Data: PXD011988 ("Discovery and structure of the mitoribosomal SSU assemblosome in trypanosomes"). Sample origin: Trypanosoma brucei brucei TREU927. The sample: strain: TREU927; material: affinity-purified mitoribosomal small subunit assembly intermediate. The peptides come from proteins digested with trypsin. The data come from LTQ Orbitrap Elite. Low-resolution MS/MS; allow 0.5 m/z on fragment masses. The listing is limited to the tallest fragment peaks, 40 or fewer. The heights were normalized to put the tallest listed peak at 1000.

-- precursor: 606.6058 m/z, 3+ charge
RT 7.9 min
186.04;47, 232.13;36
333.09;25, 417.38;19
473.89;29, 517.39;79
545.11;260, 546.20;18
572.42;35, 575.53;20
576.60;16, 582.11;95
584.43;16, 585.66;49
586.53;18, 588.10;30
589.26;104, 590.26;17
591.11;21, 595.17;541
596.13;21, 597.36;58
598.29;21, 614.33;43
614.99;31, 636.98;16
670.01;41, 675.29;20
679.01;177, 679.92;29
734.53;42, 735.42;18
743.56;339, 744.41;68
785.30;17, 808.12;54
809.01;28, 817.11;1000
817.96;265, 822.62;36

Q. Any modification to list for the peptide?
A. No, there is none to report.

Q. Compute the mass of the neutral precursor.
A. First m/z − 1.00728, then × 3: 1816.796 Da.

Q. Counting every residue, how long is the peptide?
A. Its length is 15 residues.

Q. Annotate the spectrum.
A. 675.29 is y5; 473.89 is y7^2+ +RD; 517.39 is y8^2+ +S; 614.33 is y10^2+ +GH; 679.01 is y11^2+ +E; 743.56 is y12^2+ +E; 817.11 is y13^2+ +F; 545.11 is y13^3+; 186.04 is b2 +GQ; 333.09 is b3 +F; 591.11 is b5 +EE; 785.30 is b7 +GH; 572.42 is b10^2+ +SRD; 822.62 is b14^2+

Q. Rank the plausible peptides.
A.
1. GQFEEGHSRDEELER: 0.99

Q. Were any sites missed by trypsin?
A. 1 (after R9).

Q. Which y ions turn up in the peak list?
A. y5, y7, y8, y10, y11, y12 and y13.

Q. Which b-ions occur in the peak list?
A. b2, b3, b5, b7, b10 and b14.